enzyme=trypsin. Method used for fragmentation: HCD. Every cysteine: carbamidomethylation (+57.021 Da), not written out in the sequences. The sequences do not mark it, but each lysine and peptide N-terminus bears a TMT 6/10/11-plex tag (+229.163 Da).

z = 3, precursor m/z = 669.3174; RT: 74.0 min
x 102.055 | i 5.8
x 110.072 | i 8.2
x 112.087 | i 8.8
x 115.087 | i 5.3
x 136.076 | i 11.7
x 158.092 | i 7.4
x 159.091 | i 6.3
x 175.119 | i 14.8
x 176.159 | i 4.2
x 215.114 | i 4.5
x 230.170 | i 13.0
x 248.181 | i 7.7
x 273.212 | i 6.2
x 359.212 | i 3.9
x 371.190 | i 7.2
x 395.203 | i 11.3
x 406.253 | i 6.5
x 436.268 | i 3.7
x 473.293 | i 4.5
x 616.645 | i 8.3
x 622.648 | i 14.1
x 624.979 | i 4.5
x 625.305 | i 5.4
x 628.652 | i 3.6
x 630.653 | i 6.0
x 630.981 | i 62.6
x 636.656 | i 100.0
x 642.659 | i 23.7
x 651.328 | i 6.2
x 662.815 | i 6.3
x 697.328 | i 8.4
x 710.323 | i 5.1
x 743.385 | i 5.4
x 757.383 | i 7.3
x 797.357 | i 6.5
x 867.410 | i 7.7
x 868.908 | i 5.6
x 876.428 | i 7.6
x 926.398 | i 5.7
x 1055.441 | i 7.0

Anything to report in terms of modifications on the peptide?
Yes. What should be reported: phosphorylation on S3.

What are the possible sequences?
{"ERS(+79.97)LREESWEYGR": "firm"}

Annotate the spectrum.
636.656,precursor-H3PO4(3+)
175.119,y1
230.170,cleaved tag
136.076,imm Y
395.203,y3
112.087,imm R-NH3
697.328,y11-H3PO4(2+)
158.092,y1-NH3
757.383,b10-H3PO4(2+)
1055.441,y8
797.357,y6
662.815,y10(2+)
159.091,imm W
102.055,imm E
926.398,y7
710.323,y5
215.114,y2-NH3
359.212,b1

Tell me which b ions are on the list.
b1.

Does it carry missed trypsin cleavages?
2, namely after R2 and R5.

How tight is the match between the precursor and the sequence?
A theoretical m/z of 669.3159 puts the error at +2.3 ppm.

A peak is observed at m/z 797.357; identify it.
The m/z 797.357 peak is y6, meaning the last 6 residues (SWEYGR), charge 1+.